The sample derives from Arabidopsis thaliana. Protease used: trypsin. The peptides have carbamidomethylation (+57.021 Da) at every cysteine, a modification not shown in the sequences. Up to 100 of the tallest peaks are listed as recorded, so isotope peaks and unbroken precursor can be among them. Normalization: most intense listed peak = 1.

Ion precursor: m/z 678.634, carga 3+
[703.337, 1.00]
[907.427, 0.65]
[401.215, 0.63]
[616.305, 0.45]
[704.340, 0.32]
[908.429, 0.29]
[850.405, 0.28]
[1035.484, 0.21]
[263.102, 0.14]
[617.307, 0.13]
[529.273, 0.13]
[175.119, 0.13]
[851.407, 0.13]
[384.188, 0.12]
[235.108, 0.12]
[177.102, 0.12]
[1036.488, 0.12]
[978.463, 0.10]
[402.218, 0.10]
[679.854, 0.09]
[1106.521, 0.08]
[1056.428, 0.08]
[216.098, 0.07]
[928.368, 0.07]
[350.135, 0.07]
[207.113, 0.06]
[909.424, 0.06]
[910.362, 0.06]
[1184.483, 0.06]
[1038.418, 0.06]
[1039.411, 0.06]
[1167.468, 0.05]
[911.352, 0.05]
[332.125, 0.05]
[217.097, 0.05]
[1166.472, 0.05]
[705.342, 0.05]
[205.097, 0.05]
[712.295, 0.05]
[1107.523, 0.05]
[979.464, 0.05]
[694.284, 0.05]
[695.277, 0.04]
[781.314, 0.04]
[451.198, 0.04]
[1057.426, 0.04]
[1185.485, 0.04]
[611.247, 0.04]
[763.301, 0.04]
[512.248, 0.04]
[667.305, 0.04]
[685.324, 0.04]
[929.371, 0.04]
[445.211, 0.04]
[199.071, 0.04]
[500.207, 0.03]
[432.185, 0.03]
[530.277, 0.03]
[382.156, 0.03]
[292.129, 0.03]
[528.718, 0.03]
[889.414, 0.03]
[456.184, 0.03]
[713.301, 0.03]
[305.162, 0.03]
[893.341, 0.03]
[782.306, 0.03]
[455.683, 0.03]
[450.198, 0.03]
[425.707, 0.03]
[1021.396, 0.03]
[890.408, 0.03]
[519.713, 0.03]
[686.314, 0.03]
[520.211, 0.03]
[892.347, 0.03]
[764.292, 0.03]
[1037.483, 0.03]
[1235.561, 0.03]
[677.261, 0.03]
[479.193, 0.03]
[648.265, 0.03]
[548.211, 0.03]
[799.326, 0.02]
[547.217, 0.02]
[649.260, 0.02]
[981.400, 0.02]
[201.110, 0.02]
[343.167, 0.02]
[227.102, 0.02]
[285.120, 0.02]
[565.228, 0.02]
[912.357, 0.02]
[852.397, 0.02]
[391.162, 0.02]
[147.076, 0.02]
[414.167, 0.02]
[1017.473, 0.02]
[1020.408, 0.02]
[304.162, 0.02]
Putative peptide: FDSFNTSEAGAGFSSQPER
Confidence: 99%
Calculated monoisotopic mass: 2032.8763 Da | Backbone bonds with an ion: 16 of 18 | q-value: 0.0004 | Observed mass: 2032.880 Da
Matched peaks: 703.34 (y6); 907.43 (y8); 401.22 (y3); 616.31 (y5); 704.34 (y6 M+1); 908.43 (y8 M+1); 850.41 (y7); 1035.48 (y10); 263.10 (b2); 617.31 (y5 M+1); 529.27 (y4); 175.12 (y1); 851.41 (y7 M+1); 384.19 (y3-NH3); 235.11 (a2); 177.10 (int. GF-CO); 1036.49 (y10 M+1); 978.46 (y9); 402.22 (y3 M+1); 1106.52 (y11); 1056.43 (b10); 216.10 (int. NT); 928.37 (b8); 350.14 (b3); 910.36 (b8-H2O); 1184.48 (b12); 1038.42 (b10-H2O); 1167.47 (b12-NH3); 332.13 (b3-H2O); 1166.47 (b12-H2O); 705.34 (y6 M+2); 205.10 (int. GF); 712.30 (b6); 1107.52 (y11 M+1); 979.46 (y9 M+1); 694.28 (b6-H2O); 781.31 (b7-H2O); 1057.43 (b10 M+1); 1185.49 (b12 M+1); 611.25 (b5); 512.25 (y4-NH3); 685.32 (y6-H2O); 929.37 (b8 M+1); 445.21 (y8-H2O²⁺); 530.28 (y4 M+1); 292.13 (int. GFS); 889.41 (y8-H2O); 713.30 (b6 M+1); 782.31 (b7-NH3); 450.20 (int. SFNT); 425.71 (y7²⁺); 686.31 (y6-NH3); 1037.48 (y10 M+2); 1235.56 (y12); 479.19 (b4-H2O); 799.33 (b7); 981.40 (b9-H2O); 201.11 (y3²⁺); 343.17 (y6-H2O²⁺); 227.10 (int. PE); 1017.47 (y10-H2O); 304.16 (y2)